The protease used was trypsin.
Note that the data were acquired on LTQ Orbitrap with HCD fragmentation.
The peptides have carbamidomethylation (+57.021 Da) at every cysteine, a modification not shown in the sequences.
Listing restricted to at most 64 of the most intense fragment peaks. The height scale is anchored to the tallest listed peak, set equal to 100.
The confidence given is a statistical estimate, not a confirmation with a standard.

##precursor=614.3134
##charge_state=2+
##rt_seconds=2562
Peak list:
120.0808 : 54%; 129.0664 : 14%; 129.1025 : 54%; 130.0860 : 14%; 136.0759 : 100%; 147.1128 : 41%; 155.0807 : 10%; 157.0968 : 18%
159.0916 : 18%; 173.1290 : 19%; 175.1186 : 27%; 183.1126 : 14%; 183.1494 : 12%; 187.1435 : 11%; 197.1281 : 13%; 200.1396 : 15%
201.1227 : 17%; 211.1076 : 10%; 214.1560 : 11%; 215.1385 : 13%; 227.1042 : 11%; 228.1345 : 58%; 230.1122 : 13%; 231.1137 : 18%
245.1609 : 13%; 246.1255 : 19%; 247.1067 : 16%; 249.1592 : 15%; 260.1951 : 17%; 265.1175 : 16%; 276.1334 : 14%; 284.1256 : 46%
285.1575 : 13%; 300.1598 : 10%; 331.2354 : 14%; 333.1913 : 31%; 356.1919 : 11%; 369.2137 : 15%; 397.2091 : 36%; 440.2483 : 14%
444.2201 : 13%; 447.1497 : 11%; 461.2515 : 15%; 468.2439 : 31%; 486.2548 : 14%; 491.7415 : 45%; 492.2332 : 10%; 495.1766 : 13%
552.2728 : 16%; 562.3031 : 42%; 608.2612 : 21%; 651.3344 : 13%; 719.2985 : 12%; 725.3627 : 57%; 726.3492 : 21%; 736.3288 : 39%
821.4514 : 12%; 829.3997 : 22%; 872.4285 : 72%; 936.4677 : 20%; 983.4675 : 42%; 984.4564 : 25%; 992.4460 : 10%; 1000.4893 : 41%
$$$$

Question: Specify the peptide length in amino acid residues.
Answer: Peptide length = 10 residues.

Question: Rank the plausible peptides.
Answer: AGVQFYTQWK
Probability: 0.99
Other contenders: none close

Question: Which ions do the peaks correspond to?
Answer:
120.0808 immonium F
129.0664 b2
129.1025 y1-H2O
130.0860 y1-NH3
136.0759 immonium Y
147.1128 y1
157.0968 internal-GV
159.0916 immonium W
200.1396 a3
228.1345 b3
230.1122 internal-TQ
247.1067 internal-YT-H2O
265.1175 internal-YT
276.1334 internal-QF
285.1575 internal-GVQ
333.1913 y2
356.1919 b4
444.2201 y3-NH3
461.2515 y3
491.7415 y7-H2O²⁺
492.2332 y7-NH3²⁺
562.3031 y4
725.3627 y5
872.4285 y6
983.4675 y7-NH3
1000.4893 y7

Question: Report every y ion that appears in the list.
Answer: y1, y2, y3, y4, y5, y6 and y7.

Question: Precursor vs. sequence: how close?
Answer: The theoretical m/z is 614.3115, which gives an error of +3.1 ppm.